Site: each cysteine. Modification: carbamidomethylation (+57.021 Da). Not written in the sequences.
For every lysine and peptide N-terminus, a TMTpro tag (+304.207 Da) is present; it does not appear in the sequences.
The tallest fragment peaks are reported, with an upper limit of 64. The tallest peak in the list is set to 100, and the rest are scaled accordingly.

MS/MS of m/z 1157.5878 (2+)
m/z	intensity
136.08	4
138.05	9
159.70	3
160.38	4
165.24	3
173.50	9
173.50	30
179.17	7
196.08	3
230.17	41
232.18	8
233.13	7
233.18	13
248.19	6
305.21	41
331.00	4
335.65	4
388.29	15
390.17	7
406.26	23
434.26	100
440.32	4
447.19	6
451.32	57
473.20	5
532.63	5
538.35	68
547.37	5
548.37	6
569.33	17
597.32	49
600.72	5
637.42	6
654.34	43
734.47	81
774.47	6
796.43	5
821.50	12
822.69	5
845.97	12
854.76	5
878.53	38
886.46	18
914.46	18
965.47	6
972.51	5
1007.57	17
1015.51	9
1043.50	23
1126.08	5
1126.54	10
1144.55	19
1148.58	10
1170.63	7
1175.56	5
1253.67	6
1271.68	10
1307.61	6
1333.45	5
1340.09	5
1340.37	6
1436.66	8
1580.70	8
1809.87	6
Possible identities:
1. EYGPYETYEGSPVSK (99%)
Chemical formula: C93[13C]14H158N18[15N]4O34
Monoisotopic mass: 2313.1662 Da
Error: -2.2 ppm
Bonds covered: 13 of 14
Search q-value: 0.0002
Protein match: Ribonucleoside-diphosphate reductase (Rrm1, A0A8I5Y915)
Measured neutral mass: 2313.161 Da
What each peak is:
136.08  Y immonium
305.21  intact tag
390.17  internal PYE
406.26  a1
434.26  b1
447.19  internal GPYE
451.32  y1
538.35  y2
569.33  a2
597.32  b2
637.42  y3
654.34  b3
734.47  y4
821.50  y5
878.53  y6
886.46  a5
914.46  b5
1007.57  y7
1015.51  a6
1043.50  b6
1126.54  b7-H2O
1144.55  b7
1148.58  parent-H2O²⁺
1170.63  y8
1253.67  y9-H2O
1271.68  y9
1307.61  b8
1436.66  b9
1580.70  b11

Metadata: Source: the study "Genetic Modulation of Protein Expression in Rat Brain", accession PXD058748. The material is from Rattus norvegicus. The sample: material: whole brain. For digestion, trypsin was used. Instrument and fragmentation method: Orbitrap Fusion, HCD.